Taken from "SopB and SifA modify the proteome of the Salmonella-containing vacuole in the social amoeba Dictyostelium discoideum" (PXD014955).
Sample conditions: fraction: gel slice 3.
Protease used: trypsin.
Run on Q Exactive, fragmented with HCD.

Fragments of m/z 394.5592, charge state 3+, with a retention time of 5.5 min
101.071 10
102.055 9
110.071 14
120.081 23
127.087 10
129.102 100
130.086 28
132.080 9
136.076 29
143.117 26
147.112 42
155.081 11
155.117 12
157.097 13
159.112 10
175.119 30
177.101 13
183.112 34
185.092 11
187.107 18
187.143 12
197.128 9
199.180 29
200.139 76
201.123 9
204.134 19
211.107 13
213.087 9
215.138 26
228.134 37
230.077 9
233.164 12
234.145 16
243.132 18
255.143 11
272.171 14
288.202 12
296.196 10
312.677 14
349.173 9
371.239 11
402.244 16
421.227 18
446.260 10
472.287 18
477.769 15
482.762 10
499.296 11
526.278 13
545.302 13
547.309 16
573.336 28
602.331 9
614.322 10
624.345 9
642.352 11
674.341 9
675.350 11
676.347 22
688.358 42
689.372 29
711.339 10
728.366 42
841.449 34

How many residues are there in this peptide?
10 residues.

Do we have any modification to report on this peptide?
The answer is no.

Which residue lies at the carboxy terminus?
Lysine, i.e. K.

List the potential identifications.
{"INLLNDSHKK": 0.99}

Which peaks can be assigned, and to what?
  147.11 y1
  499.30 y4
  614.32 y5
  728.37 y6
  841.45 y7
  421.23 y7 2+
  477.77 y8 2+
  228.13 b2
  129.10 y1-H2O
  130.09 y1-NH3
  711.34 y6-NH3
  526.28 y9-NH3 2+
  211.11 b2-NH3
  200.14 a2
  110.07 immonium H

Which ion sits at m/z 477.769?
Ion y8 2+ is the peak at m/z 477.769: the last 8 residues (LLNDSHKK), charge 2+.

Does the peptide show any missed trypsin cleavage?
1 altogether: after K9.

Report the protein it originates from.
Zipper-like domain-containing protein (zipA, Q54L07, Dictyostelium discoideum), residues 233 to 242.